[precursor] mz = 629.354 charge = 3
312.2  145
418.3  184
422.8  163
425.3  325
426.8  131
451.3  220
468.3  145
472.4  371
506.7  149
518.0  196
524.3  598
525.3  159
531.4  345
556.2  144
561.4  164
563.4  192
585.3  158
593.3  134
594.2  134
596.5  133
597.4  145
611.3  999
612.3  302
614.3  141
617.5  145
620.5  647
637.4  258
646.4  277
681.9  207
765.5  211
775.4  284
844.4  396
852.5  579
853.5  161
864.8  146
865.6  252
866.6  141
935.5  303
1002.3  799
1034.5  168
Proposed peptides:
#1 [TMTpro]-LIDEC[Carbamidomethyl]VSQIVLHR	0.99
Chemical formula: C76[13C]7H141N21[15N]2O24S | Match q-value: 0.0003 | Protein's organism: Homo sapiens | Order not fixed by the main ion series: H12-R13
Ion assignments: y4 (524.3); y7 (852.5); b2 (531.4); y3 (425.3); b5 (935.5); b4 (775.4); b3 (646.4); y5 (637.4); y6 (765.5); b9²⁺ (681.9); b6²⁺ (518.0); b1 (418.3); b6 (1034.5); b7²⁺ (561.4); y7+i (853.5); y4+i (525.3); y2 (312.2); y9²⁺ (556.2); y7²⁺ (426.8)

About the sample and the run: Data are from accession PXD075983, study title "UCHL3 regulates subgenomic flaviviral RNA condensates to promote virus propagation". The sample was obtained from Homo sapiens. Biotin-labelled proteins captured on streptavidin magnetic beads, eluted by boiling, digested, TMT labelled, peptides fractionated; LC-MS/MS on Q Exactive Orbitrap. Sample details: strain: HEK293; material: streptavidin pulldown of cell lysate; extract: biotinylated proteins (BASU proximity labelling, streptavidin enrichment); mixed conditions: ZIKV sfRNA-BoxB or control RNA motif, Zika virus or mock infection. The protein sample was treated with trypsin for digestion. Acquisition: CID on Q Exactive HF. Fragment tolerance: 0.5 m/z.